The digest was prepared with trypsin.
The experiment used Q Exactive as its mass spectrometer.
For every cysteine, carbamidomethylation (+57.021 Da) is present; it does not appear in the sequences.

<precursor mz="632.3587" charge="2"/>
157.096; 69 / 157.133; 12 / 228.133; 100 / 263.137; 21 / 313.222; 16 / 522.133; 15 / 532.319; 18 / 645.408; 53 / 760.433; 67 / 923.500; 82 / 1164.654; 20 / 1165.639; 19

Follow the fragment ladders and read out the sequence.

Precursor (2+) at m/z 632.3587: neutral mass 1262.703 Da.

y series (read from the C-terminus; start 19.018, water plus a proton):
y2 263.137: +244.119 = a gap that could be F + P, or L/I + M
y4 532.319: +269.182 = a gap that could be L/I + R
y5 645.408: +113.089 = L/I
y6 760.433: +115.025 = D
y7 923.500: +163.067 = Y
y 1164.654: +241.154 = a gap that could be L/I + Q
The whole peptide (MH+) lies 99.06 above the last y ion, matching V

Reading the b ions from the N-terminus, with a proton (1.007) as the start:
b 157.096: +156.089 = a gap that could be R, or G + V
b 228.133: +71.037 = A

From b 157.096, y 1164.654 and the neutral mass: 57.03 = G
From b 228.133, y 923.500 and the neutral mass: 113.08 = L/I

The steps fix VGALYDL[gap 269.182][gap 244.119], where a mass stands for residues that they leave open. L = Leu or Ile.

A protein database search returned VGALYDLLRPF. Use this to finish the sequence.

The gap of 269.182 is LR, calculated 269.185.
The gap of 244.119 is PF, calculated 244.121.
Its calculated mass is 1262.702 Da, and the precursor gives 1262.703.

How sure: 0.99
Peak identities: 263.137 y2, 532.319 y4, 645.408 y5, 760.433 y6, 923.500 y7, 1164.654 y10, 157.096 b2, 228.133 b3